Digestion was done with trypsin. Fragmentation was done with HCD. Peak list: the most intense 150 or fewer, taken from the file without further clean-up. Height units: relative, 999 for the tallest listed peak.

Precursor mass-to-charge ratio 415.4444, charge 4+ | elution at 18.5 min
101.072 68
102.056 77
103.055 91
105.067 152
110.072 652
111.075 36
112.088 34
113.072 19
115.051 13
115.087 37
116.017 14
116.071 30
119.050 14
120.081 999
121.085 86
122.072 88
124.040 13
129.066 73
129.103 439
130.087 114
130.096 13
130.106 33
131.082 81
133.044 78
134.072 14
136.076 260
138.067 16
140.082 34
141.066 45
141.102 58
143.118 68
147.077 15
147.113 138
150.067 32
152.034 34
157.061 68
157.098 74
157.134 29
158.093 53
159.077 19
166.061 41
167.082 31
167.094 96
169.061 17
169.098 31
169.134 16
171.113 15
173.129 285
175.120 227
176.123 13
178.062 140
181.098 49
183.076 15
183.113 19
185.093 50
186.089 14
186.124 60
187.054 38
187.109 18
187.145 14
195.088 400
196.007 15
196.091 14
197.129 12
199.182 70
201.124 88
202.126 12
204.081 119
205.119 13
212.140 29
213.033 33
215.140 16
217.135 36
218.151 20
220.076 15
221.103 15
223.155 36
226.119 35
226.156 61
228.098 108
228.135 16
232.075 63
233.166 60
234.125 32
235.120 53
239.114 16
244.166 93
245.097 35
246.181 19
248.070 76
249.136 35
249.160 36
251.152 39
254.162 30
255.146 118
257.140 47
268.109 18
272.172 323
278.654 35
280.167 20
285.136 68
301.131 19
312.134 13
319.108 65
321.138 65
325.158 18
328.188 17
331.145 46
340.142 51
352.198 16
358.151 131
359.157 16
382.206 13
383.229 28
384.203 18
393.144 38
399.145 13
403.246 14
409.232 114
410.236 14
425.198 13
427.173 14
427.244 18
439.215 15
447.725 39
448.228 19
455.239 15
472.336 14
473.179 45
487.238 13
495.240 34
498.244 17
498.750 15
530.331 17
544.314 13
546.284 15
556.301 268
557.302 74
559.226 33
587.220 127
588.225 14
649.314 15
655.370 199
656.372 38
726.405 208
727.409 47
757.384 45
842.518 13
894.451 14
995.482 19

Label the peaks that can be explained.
[(120.081, "F immonium"), (110.072, "H immonium"), (195.088, "b2"), (272.172, "y2"), (556.301, "y4"), (136.076, "Y immonium"), (175.120, "y1"), (726.405, "y6"), (655.370, "y5"), (358.151, "b3"), (587.220, "b5"), (204.081, "internal-C[Carbamidomethyl]A-28"), (255.146, "y2-17"), (409.232, "y3"), (167.094, "a2"), (121.085, "F immonium isotope"), (133.044, "C(cam) immonium"), (248.070, "internal-SC[Carbamidomethyl]"), (557.302, "y4 isotope"), (143.118, "internal-AV-28"), (285.136, "internal-FH"), (319.108, "internal-SC[Carbamidomethyl]A"), (232.075, "internal-C[Carbamidomethyl]A"), (158.093, "y1-17"), (235.120, "internal-HP"), (340.142, "b3-18"), (727.409, "y6 isotope"), (257.140, "internal-FH-28"), (331.145, "internal-C[Carbamidomethyl]AV"), (473.179, "b4"), (393.144, "internal-YN[Deamidated]N"), (656.372, "y5 isotope"), (111.075, "H immonium isotope"), (278.654, "y4(2+)"), (112.088, "R-17 immonium"), (559.226, "a5"), (169.098, "internal-VS-18"), (254.162, "y2-18"), (301.131, "internal-HY"), (187.109, "internal-VS"), (325.158, "y8(3+)"), (384.203, "internal-VFH"), (328.188, "y5(2+)"), (359.157, "b3 isotope"), (220.076, "internal-SC[Carbamidomethyl]-28"), (171.113, "internal-AV"), (455.239, "internal-AVFH"), (588.225, "b5 isotope"), (410.236, "y3 isotope"), (196.091, "b2 isotope"), (205.119, "y3(2+)"), (176.123, "y1 isotope"), (487.238, "y8(2+)")]

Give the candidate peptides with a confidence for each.
* GHYN[Deamidated]NVSC[Carbamidomethyl]AVFHPR (confidence 85%)
* GHYNN[Deamidated]VSC[Carbamidomethyl]AVFHPR (confidence 15%)
Same sequence; the site is what is uncertain.

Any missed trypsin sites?
Zero.

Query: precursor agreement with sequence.
Theory gives m/z 415.4428; the error is then +3.9 ppm.